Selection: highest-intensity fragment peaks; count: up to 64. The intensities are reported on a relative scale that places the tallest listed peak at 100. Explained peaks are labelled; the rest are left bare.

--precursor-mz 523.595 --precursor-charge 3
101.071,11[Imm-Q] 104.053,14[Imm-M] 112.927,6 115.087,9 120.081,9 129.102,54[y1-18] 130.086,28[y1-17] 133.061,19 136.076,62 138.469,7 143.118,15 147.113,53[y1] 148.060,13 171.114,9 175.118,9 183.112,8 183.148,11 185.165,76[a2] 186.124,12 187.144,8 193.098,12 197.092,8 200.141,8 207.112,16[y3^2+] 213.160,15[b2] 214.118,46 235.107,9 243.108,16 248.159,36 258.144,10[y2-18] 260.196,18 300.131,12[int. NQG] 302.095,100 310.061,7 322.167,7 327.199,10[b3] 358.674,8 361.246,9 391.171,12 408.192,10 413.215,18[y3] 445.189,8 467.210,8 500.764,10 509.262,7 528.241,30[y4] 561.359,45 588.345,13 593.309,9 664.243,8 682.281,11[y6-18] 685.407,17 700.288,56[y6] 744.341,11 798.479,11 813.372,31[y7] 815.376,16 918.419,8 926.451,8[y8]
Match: LVNQGMILGDN[+0.9840]HEK
Match probability: 0.99
Mods: deamidation on N11
Calculated mass: 1567.7664 Da
Explained intensity: 40%
Neutral mass: 1567.763 Da
Order not fixed by the main ion series: L1-V2, Q4-M6, G9-D10, H12-E13

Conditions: Digestion of the proteins employed trypsin. Spectra were acquired by HCD fragmentation; the instrument was Q Exactive HF.